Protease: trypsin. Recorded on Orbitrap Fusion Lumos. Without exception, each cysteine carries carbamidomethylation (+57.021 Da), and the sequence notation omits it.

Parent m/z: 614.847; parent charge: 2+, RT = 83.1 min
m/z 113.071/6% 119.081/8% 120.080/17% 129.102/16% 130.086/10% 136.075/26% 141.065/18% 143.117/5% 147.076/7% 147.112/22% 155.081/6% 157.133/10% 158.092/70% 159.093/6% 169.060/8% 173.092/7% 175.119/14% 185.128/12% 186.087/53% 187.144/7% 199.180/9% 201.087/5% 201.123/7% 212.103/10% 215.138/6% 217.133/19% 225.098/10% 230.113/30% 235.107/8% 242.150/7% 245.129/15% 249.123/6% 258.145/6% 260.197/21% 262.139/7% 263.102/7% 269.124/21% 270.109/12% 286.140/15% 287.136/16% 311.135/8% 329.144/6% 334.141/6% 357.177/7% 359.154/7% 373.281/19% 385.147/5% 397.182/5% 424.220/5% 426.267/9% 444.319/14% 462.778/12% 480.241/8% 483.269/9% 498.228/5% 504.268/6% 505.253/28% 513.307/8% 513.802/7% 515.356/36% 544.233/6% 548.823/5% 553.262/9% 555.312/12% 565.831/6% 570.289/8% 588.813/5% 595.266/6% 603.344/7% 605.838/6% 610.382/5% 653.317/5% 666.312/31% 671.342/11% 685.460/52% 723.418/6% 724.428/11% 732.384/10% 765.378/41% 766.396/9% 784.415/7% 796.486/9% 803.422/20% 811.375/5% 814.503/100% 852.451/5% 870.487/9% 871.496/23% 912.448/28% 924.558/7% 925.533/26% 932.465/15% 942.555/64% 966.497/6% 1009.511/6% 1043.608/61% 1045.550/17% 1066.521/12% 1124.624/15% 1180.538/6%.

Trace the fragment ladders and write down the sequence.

Taking the precursor at m/z 614.847 with its charge of 2+, we get a neutral mass of 1227.679 Da.

Beginning at water plus a proton (19.018), read the y ions from the C-terminus:
y1 147.112: +128.094 = K
y2 260.197: +113.085 = L/I
y3 373.281: +113.084 = L/I
y4 444.319: +71.038 = A
y5 515.356: +71.037 = A
y7 685.460: +170.104 = maybe A + V, or G + L/I; order not shown
y8 814.503: +129.043 = E
y9 942.555: +128.052 = Q
y10 1043.608: +101.053 = T
From the last y ion to the whole peptide (MH+): 185.08 = maybe A + N, or G + Q; order not shown

b-ion ladder, read starting at the N-terminus, from a single proton (1.007):
b2 186.087: +185.080 = maybe A + N, or G + Q; order not shown
b3 287.136: +101.049 = T
b5 544.233: +257.097 = maybe A + W, or C(+57.02) + P, or E + Q; order not shown

Partial sequence: [185.080 Da]TQE[170.104 Da]AALLK. Read L as L or I.

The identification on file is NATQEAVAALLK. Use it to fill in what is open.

185.080 Da is NA, whose residues add up to 185.080.
170.104 Da is AV, whose residues add up to 170.106.
The whole peptide comes to 1227.682 Da, against 1227.679 measured.

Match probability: 0.99
Annotation:
814.503,y8
158.092,a2
942.555,y9
1043.608,y10
186.087,b2
685.460,y7
515.356,y5
230.113,int(TQ)
925.533,y9-17
147.112,y1
260.197,y2
269.124,b3-18
373.281,y3
287.136,b3
129.102,y1-18
444.319,y4
270.109,b3-17
462.778,y9-18(2+)
185.128,int(AL)
212.103,int(TQ-18)
157.133,int(AL-28)
130.086,y1-17
796.486,y8-18
311.135,int(QEA-18)
169.060,b2-17
513.307,y10-18(2+)
242.150,int(AVA)
359.154,int(TQE)
924.558,y9-18
173.092,int(AT)
513.802,y10-17(2+)
329.144,int(QEA)
155.081,int(AT-18)
605.838,prec-18(2+)
544.233,b5
397.182,b4-18
548.823,y11-18(2+)
201.087,int(EA)
Likely also present: YGPFVADFADK [z=2] - y2 262.139, y6 666.312, y7 765.378, y8 912.448, y10 1066.521